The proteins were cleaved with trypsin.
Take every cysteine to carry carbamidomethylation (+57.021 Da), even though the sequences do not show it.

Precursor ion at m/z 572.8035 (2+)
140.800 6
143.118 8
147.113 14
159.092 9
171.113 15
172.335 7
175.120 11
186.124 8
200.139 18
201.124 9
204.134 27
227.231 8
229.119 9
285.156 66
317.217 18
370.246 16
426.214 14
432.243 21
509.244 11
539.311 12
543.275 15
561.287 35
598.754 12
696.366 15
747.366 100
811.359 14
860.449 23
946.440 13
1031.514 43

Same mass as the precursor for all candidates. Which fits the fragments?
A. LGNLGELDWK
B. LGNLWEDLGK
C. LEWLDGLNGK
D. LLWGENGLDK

It's B: LGNLWEDLGK.

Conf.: 99%
Peak annotations: 143.118 [a2]; 147.113 [y1]; 159.092 [W immonium]; 171.113 [b2]; 186.124 [y2-H2O]; 201.124 [internal DL-CO]; 204.134 [y2]; 229.119 [internal DL]; 285.156 [b3]; 317.217 [y3]; 432.243 [y4]; 543.275 [y5-H2O]; 561.287 [y5]; 747.366 [y6]; 811.359 [b7-NH3]; 860.449 [y7]; 1031.514 [y9]